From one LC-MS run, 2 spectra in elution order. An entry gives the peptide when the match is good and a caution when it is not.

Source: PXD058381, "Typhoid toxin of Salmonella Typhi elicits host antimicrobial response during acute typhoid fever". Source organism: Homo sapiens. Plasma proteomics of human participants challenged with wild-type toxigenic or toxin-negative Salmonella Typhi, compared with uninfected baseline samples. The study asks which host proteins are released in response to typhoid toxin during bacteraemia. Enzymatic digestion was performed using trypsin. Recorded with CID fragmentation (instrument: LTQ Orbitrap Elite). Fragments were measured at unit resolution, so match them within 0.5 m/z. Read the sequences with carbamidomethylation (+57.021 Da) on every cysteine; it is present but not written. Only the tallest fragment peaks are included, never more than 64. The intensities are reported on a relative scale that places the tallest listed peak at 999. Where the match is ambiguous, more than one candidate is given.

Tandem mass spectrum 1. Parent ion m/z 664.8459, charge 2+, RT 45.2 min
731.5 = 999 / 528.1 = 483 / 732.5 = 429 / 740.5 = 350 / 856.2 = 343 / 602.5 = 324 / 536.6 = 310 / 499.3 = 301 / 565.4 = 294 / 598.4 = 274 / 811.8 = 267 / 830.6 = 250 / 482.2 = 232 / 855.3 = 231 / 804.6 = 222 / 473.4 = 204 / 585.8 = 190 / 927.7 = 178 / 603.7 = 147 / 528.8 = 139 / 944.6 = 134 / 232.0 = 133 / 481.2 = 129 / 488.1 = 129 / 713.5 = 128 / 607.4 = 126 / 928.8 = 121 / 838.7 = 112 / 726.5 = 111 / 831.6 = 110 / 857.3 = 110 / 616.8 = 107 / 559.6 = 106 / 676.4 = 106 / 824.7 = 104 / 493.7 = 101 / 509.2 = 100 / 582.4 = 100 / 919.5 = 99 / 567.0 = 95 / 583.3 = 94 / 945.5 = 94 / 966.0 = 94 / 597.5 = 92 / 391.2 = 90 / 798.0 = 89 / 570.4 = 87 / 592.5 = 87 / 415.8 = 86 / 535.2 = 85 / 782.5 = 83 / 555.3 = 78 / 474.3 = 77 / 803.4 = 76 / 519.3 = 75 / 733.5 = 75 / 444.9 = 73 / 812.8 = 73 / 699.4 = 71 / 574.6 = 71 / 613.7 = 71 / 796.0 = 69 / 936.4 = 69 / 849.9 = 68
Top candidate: [Formyl]-IDQNVEELKGR (fairly high, 85%)
Formula: C55H93N17O21
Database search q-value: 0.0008
Order not fixed by the main ion series: I1-Q3, L8-K9, G10-R11
Matched peaks:
y2: 232.0
y7^2: 415.8
y4: 473.4
y4 M+1: 474.3
b4-H2O: 481.2
b4-NH3: 482.2
b4: 499.3
b5: 598.4
y5: 602.5
y5 M+1: 603.7
a6: 699.4
y6: 731.5
y6 M+1: 732.5
y7: 830.6
y7 M+1: 831.6
b7: 856.2
b7 M+1: 857.3
y8: 944.6
y8 M+1: 945.5

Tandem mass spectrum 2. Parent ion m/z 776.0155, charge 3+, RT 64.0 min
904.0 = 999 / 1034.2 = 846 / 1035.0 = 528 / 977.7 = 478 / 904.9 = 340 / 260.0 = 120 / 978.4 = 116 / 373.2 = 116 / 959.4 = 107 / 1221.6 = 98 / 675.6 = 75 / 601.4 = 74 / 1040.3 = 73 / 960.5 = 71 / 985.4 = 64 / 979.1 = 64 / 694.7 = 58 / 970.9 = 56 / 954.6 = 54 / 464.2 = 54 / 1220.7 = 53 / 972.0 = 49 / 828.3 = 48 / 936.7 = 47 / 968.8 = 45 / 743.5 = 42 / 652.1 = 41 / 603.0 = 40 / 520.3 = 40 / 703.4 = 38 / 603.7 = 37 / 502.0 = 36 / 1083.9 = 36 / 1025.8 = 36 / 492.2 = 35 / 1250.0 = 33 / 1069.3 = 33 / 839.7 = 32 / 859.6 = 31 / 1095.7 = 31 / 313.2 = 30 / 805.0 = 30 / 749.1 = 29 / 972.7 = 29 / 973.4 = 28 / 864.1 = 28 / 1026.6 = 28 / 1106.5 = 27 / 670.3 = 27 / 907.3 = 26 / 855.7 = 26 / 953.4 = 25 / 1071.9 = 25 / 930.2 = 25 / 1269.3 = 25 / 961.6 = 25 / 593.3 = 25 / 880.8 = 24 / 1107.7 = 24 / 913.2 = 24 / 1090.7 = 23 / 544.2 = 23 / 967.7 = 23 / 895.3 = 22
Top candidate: CVLFPYGGCQGN[Deamidated]GNKFYSEK (low, 60%); or CVLFPYGGCQGNGN[Deamidated]KFYSEK (very low, 25%)
Localization is not certain.
Matched peaks (best match):
b2: 260.0
b3: 373.2
b4: 520.3
y16^2: 904.0
y17^2: 977.7
y18^2: 1034.2
b19^2: 1090.7
b11-H2O: 1221.6